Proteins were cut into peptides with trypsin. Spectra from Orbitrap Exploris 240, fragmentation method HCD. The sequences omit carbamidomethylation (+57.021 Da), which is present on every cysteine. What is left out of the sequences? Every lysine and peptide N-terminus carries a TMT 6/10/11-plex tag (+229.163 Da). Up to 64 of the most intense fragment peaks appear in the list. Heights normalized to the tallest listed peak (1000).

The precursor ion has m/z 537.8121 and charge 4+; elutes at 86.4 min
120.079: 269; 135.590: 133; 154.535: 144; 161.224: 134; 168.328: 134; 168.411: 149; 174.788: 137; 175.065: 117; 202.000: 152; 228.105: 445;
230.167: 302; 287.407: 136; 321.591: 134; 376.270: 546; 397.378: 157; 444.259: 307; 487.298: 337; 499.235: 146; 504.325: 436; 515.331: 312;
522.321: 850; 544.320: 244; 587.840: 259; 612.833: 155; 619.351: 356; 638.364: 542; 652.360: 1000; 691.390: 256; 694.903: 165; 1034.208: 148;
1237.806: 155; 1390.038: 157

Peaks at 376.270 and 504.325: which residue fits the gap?
The step is 128.055; glutamine (Q) has residue mass 128.059 and matches it.

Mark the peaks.
652.36 is b7++ | 522.32 is b5++ | 376.27 is y1 | 504.33 is y2 | 619.35 is y3 | 487.30 is y2-NH3 | 444.26 is b2 | 230.17 is whole tag | 587.84 is b6++

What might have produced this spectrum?
1) DVLEKMELLDQK (confidence 99%)